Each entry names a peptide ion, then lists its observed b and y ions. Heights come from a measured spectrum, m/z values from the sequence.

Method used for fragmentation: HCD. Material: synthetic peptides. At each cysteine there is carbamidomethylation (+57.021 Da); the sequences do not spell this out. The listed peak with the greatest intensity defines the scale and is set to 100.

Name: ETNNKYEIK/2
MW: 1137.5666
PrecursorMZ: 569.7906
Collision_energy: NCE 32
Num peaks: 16
147.11 88 y1+
231.10 12 b2+
260.20 100 y2+
389.24 14 y3+
397.72 4 y6++
454.75 25 y7++
459.18 4 b4+
505.27 41 y8++
587.28 4 b5+
680.40 24 y5+
750.34 10 b6+
794.44 16 y6+
879.38 36 b7+
908.48 28 y7+
992.47 11 b8+
1009.53 5 y8+

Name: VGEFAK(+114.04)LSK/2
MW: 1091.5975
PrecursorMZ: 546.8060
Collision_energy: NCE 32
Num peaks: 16
147.11 19 y1+
157.10 35 b2+
234.14 20 y2+
286.14 30 b3+
347.23 22 y3+
404.24 9 y6++
433.21 3 b4+
468.76 5 y7++
497.27 8 y8++
589.37 30 y4+
660.40 58 y5+
746.38 5 b6+
807.47 75 y6+
859.47 5 b7+
936.51 36 y7+
993.54 100 y8+

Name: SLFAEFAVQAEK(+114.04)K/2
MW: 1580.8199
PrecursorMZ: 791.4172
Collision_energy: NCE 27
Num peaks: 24
147.11 16 y1+
201.12 36 b2+
348.19 48 b3+
389.25 25 y2+
419.23 18 b4+
517.79 6 y8++
518.29 26 y3+
548.27 24 b5+
582.31 6 y9++
589.33 34 y4+
617.82 16 y10++
691.36 53 y11++
695.34 9 b6+
717.39 60 y5+
766.38 20 b7+
816.46 68 y6+
865.45 11 b8+
887.49 92 y7+
993.50 7 b9+
1034.56 100 y8+
1163.61 54 y9+
1234.64 57 y10+
1381.71 17 y11+
1435.72 7 b12+

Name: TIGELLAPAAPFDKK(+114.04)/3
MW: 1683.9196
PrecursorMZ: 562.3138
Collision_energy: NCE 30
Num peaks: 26
215.14 19 b2+
261.16 5 y1+
272.16 3 b3+
326.18 3 y4++
374.70 70 y5++
389.25 12 y2+
401.20 5 b4+
410.22 7 y6++
494.27 32 y8++
504.28 15 y3+
514.29 5 b5+
529.79 8 y9++
586.33 2 y10++
627.37 6 b6+
651.35 19 y4+
698.41 24 b7+
735.90 1 y13++
748.40 100 y5+
795.46 2 b8+
819.44 19 y6+
866.50 9 b9+
890.47 11 y7+
937.54 1 b10+
987.53 50 y8+
1058.56 8 y9+
1171.65 1 y10+

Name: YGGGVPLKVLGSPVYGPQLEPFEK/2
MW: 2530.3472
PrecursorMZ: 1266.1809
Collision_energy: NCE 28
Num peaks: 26
276.16 6 y2+
335.14 6 b4+
434.20 13 b5+
520.28 100 y4+
531.26 3 b6+
644.34 11 b7+
649.32 16 y5+
762.40 8 y6+
772.44 11 b8+
871.50 24 b9+
984.59 23 b10+
987.51 9 y8+
1041.61 9 b11+
1044.54 24 y9+
1049.58 16 y19++
1128.64 22 b12+
1207.60 14 y10+
1324.76 7 b14+
1403.72 22 y12+
1487.83 7 b15+
1490.75 8 y13+
1544.85 3 b16+
1547.77 14 y14+
1660.86 12 y15+
1759.93 5 y16+
1883.04 3 b19+

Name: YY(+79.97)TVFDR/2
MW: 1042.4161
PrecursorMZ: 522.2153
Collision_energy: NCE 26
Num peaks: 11
175.12 17 y1+
290.15 11 y2+
407.10 54 b2+
437.21 38 y3+
508.15 22 b3+
536.28 23 y4+
607.22 8 b4+
637.33 100 y5+
754.28 1 b5+
869.31 1 b6+
880.36 45 y6+

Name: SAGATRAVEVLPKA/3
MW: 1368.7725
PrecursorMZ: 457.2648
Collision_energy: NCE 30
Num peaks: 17
159.08 41 b2+
216.10 9 b3+
218.15 11 y2+
287.14 1 b4+
308.16 1 b7++
315.20 87 y3+
428.29 9 y4+
527.36 4 y5+
542.33 10 y10++
577.85 9 y11++
606.36 100 y12++
615.32 2 b7+
641.88 14 y13++
656.40 2 y6+
714.39 1 b8+
843.43 4 b9+
942.50 4 b10+